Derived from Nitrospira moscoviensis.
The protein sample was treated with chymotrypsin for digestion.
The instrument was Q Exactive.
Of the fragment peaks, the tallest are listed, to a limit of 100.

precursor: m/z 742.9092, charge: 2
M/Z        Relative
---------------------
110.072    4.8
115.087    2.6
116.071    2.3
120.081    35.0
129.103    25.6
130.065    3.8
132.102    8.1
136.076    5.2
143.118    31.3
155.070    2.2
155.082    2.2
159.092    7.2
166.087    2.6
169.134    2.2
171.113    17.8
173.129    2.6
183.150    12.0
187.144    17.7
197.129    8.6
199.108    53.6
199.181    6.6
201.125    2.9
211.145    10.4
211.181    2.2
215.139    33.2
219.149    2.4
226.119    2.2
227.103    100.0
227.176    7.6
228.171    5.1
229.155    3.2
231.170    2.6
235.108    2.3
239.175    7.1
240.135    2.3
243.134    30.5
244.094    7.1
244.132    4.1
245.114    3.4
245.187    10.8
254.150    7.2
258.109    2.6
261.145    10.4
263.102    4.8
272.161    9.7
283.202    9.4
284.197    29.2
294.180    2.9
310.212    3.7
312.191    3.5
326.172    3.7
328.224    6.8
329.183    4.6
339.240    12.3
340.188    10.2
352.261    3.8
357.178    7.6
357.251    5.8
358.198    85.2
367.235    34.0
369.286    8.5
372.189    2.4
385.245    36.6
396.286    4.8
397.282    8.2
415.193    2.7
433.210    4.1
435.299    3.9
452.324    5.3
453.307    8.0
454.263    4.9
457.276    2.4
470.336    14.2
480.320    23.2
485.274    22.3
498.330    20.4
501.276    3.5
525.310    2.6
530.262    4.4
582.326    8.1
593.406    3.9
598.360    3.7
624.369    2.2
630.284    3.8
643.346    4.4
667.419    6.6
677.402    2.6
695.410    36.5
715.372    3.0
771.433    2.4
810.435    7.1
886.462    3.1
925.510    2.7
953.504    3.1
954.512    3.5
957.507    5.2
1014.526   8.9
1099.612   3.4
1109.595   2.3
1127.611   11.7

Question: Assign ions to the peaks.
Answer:
* 132.102 = y1 +L
* 261.145 = y2 +E
* 358.198 = y3 +P
* 171.113 = b2 +GI
* 433.210 = b4 +FD
* 530.262 = b5 +P
* 643.346 = b6 +L
* 886.462 = b8 +KD
* 957.507 = b9 +A
* 1014.526 = b10 +G
* 1127.611 = b11 +L
* 243.134 = y2-H2O
* 340.188 = y3-H2O
* 1109.595 = b11-H2O
* 143.118 = a2
* 1099.612 = a11
* 244.094 = internal DAG
* 326.172 = internal DPL
* 339.240 = internal PLK
* 357.178 = internal DAGL
* 372.189 = internal KDAG
* 454.263 = internal DPLK
* 582.326 = internal PLKDAG
* 120.081 = immonium F

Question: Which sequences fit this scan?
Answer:
1. GIFDPLKDAGLPEL (very strong)

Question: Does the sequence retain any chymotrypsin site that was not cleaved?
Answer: The sequence shows 2: after F3 and L6.

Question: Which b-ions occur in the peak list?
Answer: b2, b4, b5, b6, b8, b9, b10 and b11.